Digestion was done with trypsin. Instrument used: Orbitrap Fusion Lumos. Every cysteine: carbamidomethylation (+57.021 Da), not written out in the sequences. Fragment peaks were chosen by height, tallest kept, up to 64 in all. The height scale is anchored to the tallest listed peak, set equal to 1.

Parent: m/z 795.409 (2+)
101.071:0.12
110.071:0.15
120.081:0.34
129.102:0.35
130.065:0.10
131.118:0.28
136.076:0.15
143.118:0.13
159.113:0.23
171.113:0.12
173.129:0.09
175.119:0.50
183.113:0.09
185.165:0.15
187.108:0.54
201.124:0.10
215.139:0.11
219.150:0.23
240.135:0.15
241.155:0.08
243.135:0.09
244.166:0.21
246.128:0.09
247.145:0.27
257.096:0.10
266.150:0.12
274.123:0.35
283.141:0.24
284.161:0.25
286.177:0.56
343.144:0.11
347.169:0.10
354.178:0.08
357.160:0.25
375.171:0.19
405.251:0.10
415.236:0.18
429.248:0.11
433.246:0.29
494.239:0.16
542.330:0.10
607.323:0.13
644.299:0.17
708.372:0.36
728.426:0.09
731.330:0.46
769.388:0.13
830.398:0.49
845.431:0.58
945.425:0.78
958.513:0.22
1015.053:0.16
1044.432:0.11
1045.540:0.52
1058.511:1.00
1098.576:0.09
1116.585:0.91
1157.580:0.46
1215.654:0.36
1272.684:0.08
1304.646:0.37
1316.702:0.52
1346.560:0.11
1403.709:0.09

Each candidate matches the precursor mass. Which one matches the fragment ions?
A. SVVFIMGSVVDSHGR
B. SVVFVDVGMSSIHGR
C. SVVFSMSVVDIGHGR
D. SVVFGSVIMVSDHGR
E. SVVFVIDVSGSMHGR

Result: E, SVVFVIDVSGSMHGR. How many b and y ions does each candidate match? 8 for A, 8 for B, 7 for C, 7 for D and 12 for E.

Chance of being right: 0.99
Matched peaks: {"175.119": "y1", "644.299": "y6", "731.330": "y7", "830.398": "y8", "945.425": "y9", "1058.511": "y10", "1157.580": "y11", "1304.646": "y12", "1403.709": "y13", "187.108": "b2", "286.177": "b3", "433.246": "b4", "357.160": "y7-H2O^2", "415.236": "b4-H2O", "159.113": "a2", "405.251": "a4", "219.150": "int(VF-CO)", "247.145": "int(VF)", "110.071": "immonium H", "120.081": "immonium F"}